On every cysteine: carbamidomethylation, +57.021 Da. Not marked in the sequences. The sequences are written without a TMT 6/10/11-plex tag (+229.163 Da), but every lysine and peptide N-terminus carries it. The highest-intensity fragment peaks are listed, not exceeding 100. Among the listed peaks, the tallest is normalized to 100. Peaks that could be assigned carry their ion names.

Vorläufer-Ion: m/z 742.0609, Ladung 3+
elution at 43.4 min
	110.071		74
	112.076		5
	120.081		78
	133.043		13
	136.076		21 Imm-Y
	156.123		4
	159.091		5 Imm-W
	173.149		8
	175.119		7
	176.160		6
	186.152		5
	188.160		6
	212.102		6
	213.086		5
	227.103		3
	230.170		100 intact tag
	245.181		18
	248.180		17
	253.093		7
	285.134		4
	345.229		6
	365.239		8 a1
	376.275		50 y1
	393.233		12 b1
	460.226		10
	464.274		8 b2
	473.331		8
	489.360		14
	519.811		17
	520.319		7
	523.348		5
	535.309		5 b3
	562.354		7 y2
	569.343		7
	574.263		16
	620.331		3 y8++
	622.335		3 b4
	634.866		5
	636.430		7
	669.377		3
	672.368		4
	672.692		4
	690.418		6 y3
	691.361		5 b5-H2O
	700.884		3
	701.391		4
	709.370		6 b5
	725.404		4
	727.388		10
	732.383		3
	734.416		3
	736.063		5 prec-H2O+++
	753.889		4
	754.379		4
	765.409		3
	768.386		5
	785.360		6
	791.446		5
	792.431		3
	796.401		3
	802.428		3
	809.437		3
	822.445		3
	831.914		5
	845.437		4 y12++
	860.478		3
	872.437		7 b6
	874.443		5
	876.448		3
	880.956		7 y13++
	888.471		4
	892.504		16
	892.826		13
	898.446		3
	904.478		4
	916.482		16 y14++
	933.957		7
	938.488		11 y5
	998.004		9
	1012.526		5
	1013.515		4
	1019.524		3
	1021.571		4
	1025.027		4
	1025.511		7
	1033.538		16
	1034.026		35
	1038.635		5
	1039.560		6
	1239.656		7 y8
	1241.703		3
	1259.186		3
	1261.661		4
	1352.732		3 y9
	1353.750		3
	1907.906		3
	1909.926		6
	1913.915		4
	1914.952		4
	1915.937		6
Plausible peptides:
1) YAASSYLSLTPEQWK, carrying a sodium ion in place of a proton (+21.982 Da) at an undetermined site, 90%
Precursor neutral mass: 2223.161 Da

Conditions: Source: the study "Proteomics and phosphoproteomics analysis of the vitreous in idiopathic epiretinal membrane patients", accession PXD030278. The material is from Homo sapiens. Conditions of this sample: material: vitreous humor. Protease: trypsin. Recorded with HCD fragmentation (instrument: Orbitrap Exploris 480).